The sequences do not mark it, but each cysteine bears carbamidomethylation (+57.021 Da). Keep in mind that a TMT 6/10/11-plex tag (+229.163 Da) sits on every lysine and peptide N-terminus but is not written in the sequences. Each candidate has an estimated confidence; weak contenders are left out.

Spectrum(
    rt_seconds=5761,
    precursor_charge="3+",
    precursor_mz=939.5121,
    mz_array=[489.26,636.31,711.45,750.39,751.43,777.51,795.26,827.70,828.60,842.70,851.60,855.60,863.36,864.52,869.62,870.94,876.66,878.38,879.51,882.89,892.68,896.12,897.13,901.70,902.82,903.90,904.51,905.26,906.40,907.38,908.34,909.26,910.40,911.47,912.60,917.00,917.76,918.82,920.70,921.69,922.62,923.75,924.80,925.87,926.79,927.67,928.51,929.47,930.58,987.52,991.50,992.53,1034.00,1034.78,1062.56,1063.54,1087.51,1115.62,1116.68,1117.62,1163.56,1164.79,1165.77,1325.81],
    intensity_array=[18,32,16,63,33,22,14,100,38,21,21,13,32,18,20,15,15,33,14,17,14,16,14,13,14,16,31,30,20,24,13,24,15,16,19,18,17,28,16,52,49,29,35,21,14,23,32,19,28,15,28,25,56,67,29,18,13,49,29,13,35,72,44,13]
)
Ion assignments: y4 489.26 | y5 636.31 | y6 750.39 | y7 863.36 | y8 991.50 | y9 1062.56 | y10 1163.56 | y15^2 851.60 | b5 711.45 | b7 987.52 | b8 1115.62 | b10 1325.81 | b13^2 827.70 | b14^2 878.38 | b17^2 1034.00 | b19^2 1164.79 | b15-18^2 904.51 | y6 iso1 751.43 | y7 iso1 864.52 | y9 iso1 1063.54 | b8 iso1 1116.68
Top hit: LASPLFEQPLTNLTAQINFAQDR
Certainty: 0.99
Modified residues: only the fixed ones
Molecular formula: C124[13C]4H203N32[15N]O38
Theoretical neutral mass: 2815.5071 Da
Intensity explained: 43%
Source protein: Translocation and assembly module TamB C-terminal domain-containing protein (Synpcc7942_1788, Q31MA1)
Residues: 1151-1173
Species: Synechococcus elongatus
Measured neutral mass: 2815.514 Da
Order not fixed by the main ion series: L1-L5, F6-E7, P9-L10, T11-L13, A20-R23

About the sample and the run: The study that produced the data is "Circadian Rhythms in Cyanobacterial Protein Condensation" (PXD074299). Organism of origin: Synechococcus elongatus PCC 7942 = FACHB-805. The sample: strain: PCC 7942; time: dawn; extract: insoluble pellet fraction. enzyme=trypsin. Fragmentation by CID; spectra measured on Orbitrap Fusion Lumos. MS2 resolution: low (0.5 m/z tolerance).